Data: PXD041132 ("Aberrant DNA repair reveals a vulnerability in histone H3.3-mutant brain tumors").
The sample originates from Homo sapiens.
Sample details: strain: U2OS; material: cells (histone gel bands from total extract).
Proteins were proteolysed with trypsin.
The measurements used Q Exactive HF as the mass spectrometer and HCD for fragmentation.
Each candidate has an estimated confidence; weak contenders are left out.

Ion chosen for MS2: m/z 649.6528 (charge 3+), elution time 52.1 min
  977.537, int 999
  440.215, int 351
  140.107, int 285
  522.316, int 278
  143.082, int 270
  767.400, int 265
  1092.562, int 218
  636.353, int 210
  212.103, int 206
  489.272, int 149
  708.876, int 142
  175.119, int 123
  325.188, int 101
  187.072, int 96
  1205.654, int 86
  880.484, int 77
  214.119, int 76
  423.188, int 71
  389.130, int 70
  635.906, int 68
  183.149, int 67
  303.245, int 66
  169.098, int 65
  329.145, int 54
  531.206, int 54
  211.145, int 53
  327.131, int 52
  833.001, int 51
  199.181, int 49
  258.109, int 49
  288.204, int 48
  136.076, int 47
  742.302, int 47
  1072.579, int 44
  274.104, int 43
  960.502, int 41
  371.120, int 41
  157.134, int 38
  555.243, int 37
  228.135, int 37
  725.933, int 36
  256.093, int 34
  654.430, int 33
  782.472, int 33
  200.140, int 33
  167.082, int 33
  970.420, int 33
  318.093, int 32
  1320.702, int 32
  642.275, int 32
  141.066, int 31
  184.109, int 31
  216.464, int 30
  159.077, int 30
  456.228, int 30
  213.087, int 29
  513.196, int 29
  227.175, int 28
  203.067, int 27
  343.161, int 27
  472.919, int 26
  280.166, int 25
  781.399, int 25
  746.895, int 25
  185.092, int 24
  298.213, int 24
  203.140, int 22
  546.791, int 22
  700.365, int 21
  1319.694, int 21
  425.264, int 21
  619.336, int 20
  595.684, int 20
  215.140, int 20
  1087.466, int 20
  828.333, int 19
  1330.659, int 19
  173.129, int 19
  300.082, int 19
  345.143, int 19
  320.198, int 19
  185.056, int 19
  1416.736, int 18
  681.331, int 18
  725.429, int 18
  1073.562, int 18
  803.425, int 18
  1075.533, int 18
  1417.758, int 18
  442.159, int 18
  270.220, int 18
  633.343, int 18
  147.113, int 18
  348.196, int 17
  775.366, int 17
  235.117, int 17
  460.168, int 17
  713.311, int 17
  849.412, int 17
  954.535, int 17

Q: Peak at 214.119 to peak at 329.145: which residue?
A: The step is 115.026; aspartate (D) has residue mass 115.027 and matches it.

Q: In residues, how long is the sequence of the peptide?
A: It has 18 residues.

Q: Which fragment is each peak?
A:
| m/z | ion |
|---|---|
| 175.119 | y1+ +R |
| 288.204 | y2+ +I |
| 425.264 | y3+ +H |
| 522.316 | y4+ +P |
| 636.353 | y5+ +N |
| 767.400 | y6+ +M |
| 880.484 | y7+ +L |
| 977.537 | y8+ +P |
| 489.272 | y8++ |
| 1092.562 | y9+ +D |
| 546.791 | y9++ |
| 1205.654 | y10+ +L |
| 1319.694 | y11+ +N |
| 1416.736 | y12+ +P |
| 708.876 | y12++ |
| 143.082 | b2+ +AA |
| 214.119 | b3+ +A |
| 329.145 | b4+ +D |
| 531.206 | b6+ +SD |
| 742.302 | b8+ +PN |
| 970.420 | b10+ +LD |
| 619.336 | y5-NH3+ |
| 960.502 | y8-NH3+ |
| 1075.533 | y9-NH3+ |
| 700.365 | y12-NH3++ |
| 513.196 | b6-H2O+ |
| 159.077 | AD-CO internal |
| 183.149 | PL-CO internal |
| 184.109 | PN-CO internal |
| 185.056 | DS-H2O internal |
| 185.092 | DP-CO internal |
| 187.072 | AD internal |
| 200.140 | NL-CO internal |
| 203.067 | DS internal |
| 211.145 | PL internal |
| 212.103 | PN internal |
| 213.087 | DP internal |
| 228.135 | NL internal |
| 256.093 | ADS-H2O internal |
| 258.109 | AAD internal |
| 274.104 | ADS internal |
| 300.082 | DSD-H2O internal |
| 318.093 | DSD internal |
| 325.188 | PNL internal |
| 327.131 | DPN internal |
| 343.161 | NLD internal |
| 345.143 | AADS internal |
| 389.130 | ADSD internal |
| 440.215 | DPNL internal |
| 456.228 | PLMN internal |
| 1320.702 | y11+ 13C |

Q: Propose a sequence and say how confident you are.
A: AAADSDPNLDPLMNPHIR
Confidence: confident, 99%
Close rivals: nothing close

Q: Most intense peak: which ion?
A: Peak at m/z 977.537, assigned y8+: the last 8 residues (PLMNPHIR), charge 1+.

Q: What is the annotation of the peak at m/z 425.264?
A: You are looking at y3+ at m/z 425.264, which corresponds to the last 3 residues (HIR), charge 1+.